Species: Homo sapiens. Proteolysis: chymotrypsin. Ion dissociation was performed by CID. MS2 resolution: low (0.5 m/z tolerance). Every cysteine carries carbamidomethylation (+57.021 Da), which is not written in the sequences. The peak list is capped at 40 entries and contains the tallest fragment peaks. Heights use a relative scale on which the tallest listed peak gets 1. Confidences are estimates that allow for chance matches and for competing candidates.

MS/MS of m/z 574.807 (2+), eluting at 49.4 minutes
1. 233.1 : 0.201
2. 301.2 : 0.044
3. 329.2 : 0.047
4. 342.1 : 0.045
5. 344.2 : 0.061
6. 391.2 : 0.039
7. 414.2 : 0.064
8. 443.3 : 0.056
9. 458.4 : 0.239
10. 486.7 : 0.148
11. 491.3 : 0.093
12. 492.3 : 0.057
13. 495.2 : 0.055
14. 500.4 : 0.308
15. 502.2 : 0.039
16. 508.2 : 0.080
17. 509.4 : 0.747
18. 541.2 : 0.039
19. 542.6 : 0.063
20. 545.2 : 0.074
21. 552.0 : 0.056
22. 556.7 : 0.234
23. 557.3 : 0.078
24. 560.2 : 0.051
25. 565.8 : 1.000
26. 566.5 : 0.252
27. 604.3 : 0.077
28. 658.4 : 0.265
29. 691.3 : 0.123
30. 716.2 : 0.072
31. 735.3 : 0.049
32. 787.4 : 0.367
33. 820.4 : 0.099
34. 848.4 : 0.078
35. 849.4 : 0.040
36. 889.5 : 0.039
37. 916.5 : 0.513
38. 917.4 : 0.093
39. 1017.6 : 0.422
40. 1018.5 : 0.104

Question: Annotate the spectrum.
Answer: 233.1 y2; 491.3 y4; 604.3 y5; 691.3 y6; 820.4 y7; 329.2 b3; 458.4 b4; 545.2 b5; 658.4 b6; 787.4 b7; 916.5 b8; 1017.6 b9; 509.4 b9^2; 344.2 y3-18; 500.4 b9-18^2; 301.2 a3; 565.8 precursor-18^2; 917.4 b8+i; 1018.5 b9+i

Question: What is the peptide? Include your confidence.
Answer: KTVESLEETL (99%)

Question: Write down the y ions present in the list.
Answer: y2, y4, y5, y6 and y7.

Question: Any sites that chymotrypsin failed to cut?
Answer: 1 (after L6).

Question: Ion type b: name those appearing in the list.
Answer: b3, b4, b5, b6, b7, b8 and b9.

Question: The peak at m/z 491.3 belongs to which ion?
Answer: At m/z 491.3 the ion is y4, which denotes the last 4 residues (EETL), charge 1+.